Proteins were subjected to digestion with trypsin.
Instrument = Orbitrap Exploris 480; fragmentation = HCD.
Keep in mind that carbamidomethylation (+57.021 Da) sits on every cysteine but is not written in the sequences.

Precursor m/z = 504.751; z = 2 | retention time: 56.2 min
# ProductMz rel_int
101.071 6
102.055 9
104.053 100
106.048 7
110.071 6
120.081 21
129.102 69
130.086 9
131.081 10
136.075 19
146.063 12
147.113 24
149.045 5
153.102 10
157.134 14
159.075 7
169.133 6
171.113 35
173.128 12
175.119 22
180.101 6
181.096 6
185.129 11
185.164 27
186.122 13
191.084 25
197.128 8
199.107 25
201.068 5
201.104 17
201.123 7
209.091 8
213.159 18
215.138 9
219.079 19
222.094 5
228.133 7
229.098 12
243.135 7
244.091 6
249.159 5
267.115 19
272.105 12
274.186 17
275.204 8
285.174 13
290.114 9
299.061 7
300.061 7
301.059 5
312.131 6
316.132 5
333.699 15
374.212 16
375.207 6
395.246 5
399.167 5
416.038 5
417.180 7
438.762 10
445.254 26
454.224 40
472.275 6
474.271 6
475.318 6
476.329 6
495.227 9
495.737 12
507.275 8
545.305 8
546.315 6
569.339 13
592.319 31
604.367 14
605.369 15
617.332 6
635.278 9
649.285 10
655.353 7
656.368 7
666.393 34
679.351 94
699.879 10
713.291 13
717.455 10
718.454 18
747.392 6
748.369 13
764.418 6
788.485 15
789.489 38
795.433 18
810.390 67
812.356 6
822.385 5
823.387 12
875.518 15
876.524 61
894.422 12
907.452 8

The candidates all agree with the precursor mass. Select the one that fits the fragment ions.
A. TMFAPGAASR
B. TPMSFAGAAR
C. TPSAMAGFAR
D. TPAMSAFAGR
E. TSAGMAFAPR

(B)

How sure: confident, 99%
Labelled peaks: y1 = 175.119 | y4 = 374.212 | y5 = 445.254 | y6 = 592.319 | y7 = 679.351 | y8 = 810.390 | y9 = 907.452 | y9++ = 454.224 | b2 = 199.107 | b4 = 417.180 | b6 = 635.278 | b2-H2O = 181.096 | b4-H2O = 399.167 | a2 = 171.113 | PMS internal = 316.132 | Imm-M = 104.053 | Imm-F = 120.081